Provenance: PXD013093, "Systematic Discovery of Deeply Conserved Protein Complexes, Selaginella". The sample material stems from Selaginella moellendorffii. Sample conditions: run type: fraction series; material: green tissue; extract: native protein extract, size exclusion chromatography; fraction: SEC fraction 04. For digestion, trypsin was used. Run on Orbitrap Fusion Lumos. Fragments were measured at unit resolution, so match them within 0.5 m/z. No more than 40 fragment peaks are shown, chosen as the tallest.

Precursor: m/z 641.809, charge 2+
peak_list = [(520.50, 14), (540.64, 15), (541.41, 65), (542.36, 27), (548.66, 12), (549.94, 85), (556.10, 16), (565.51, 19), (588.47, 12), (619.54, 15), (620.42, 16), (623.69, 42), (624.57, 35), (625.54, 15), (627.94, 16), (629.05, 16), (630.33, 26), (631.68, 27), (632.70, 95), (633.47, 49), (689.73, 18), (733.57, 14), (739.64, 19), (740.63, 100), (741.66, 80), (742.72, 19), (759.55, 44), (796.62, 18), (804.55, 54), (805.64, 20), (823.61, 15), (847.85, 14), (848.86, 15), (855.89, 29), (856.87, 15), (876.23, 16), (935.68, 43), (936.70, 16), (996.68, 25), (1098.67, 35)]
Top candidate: IAYMDTQDVAR [very high, 99%]
Elemental formula: C54H87N15O19S | Theoretical neutral mass: 1281.6023 Da | Cleavages seen: 6 of 10 | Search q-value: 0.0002 | Observed mass: 1281.603 Da | Order not shown by the fragments: I1-A2, D8-R11
Ions assigned: 588.47 y5, 689.73 y6, 804.55 y7, 935.68 y8, 1098.67 y9, 549.94 y9 2+, 823.61 b7, 632.70 precursor-H2O 2+, 805.64 y7 isotope, 936.70 y8 isotope